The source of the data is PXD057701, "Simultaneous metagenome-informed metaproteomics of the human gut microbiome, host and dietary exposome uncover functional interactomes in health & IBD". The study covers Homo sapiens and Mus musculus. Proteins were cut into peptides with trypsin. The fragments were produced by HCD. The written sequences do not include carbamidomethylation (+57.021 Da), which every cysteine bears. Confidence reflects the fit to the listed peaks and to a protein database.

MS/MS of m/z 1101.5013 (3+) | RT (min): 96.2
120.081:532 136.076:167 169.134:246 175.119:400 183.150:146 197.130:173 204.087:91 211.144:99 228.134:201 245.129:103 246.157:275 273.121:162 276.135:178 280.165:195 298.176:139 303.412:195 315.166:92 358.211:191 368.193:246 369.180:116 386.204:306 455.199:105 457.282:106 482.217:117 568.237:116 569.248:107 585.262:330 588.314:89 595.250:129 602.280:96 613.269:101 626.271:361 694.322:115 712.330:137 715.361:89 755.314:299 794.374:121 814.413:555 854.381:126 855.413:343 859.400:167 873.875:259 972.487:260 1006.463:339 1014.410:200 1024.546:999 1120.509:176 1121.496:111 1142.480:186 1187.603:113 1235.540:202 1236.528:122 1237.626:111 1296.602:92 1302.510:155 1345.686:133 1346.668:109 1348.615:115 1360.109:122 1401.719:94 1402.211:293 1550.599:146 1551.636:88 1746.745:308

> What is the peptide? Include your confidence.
{"INDGGQPPMEGTVFLPVTFCQCVEGSCFR": 0.99}

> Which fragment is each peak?
120.081 = imm. F, 175.119 = y1, 228.134 = b2, 280.165 = internal-PVT-H2O, 298.176 = internal-PVT, 315.166 = a3, 358.211 = internal-FLP, 455.199 = internal-PPME, 457.282 = internal-VFLP, 482.217 = y3, 568.237 = b6-NH3, 569.248 = y4, 585.262 = b6, 613.269 = internal-PPMEGT, 626.271 = y5, 755.314 = y6, 854.381 = y7, 873.875 = y14^2+, 1014.410 = y8, 1142.480 = y9, 1296.602 = b13, 1302.510 = y10, 1550.599 = y12, 1746.745 = y14

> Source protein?
Cadherin-17 (Cdh17, Q9R100, Mus musculus), residues 745 to 773.

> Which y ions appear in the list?
y1, y3, y4, y5, y6, y7, y8, y9, y10, y12 and y14.